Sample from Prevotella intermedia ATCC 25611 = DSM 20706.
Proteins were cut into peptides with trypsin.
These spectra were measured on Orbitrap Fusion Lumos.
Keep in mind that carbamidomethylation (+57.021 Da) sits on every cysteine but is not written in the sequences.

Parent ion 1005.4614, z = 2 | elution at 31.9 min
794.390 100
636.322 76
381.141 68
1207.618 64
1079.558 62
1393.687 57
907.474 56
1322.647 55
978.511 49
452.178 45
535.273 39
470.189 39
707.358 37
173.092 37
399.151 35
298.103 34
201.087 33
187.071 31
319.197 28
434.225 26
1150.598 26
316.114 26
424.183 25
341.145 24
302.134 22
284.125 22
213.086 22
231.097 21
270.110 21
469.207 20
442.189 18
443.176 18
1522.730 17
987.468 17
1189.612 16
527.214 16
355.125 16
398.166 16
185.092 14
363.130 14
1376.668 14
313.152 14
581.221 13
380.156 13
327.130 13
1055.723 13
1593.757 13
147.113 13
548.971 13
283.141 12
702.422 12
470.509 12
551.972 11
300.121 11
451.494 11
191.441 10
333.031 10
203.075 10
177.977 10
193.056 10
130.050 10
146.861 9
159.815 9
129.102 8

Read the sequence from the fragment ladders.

Precursor (2+) at m/z 1005.4614: neutral mass 2008.908 Da.

The y ladder begins at 19.018 (water plus a proton) and is read from the C-terminus:
y1 147.113: +128.095 = K
y3 319.197: +172.084 = a gap (could be A + T, in either order)
y4 434.225: +115.028 = D
y5 535.273: +101.048 = T
y6 636.322: +101.049 = T
y7 707.358: +71.036 = A
y8 794.390: +87.032 = S
y9 907.474: +113.084 = L/I
y10 978.511: +71.037 = A
y11 1079.558: +101.047 = T
y12 1150.598: +71.040 = A
y13 1207.618: +57.020 = G
y14 1322.647: +115.029 = D
y15 1393.687: +71.040 = A
y16 1522.730: +129.043 = E
y17 1593.757: +71.027 = A
Delta mass, final y ion to intact peptide (MH+): 416.16 = a gap, left open

The b series goes from the N-terminus, and its starting value is a proton (1.007):
b? 187.071: +186.064 = a gap (could be W, or A + D, or E + G, in either order)
b? 316.114: +129.043 = E

b 316.114 plus y 1593.757 differs from the neutral mass plus two protons by 101.05 = T

Result: {186.064}ETAEADGATALSATTD{172.084}K, incomplete where a mass is shown. L stands for leucine or isoleucine, which have the same mass.

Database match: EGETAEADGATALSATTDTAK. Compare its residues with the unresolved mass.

The gap of 186.064 is EG, calculated 186.064.
The gap of 172.084 is TA, calculated 172.085.
The peptide's calculated mass is 2008.907 Da.

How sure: very high
Peak labels:
- y1, 147.11
- y3, 319.20
- y4, 434.23
- y5, 535.27
- y6, 636.32
- y7, 707.36
- y8, 794.39
- y9, 907.47
- y10, 978.51
- y11, 1079.56
- y12, 1150.60
- y13, 1207.62
- y14, 1322.65
- y15, 1393.69
- y16, 1522.73
- y17, 1593.76
- b2, 187.07
- b3, 316.11
- y1-H2O, 129.10
- y13-H2O, 1189.61
- b3-H2O, 298.10
- b4-H2O, 399.15
- b5-H2O, 470.19
- int. TA, 173.09
- int. AE, 201.09
- int. ET-H2O, 213.09
- int. ET, 231.10
- int. ETA-H2O, 284.13
- int. ETA, 302.13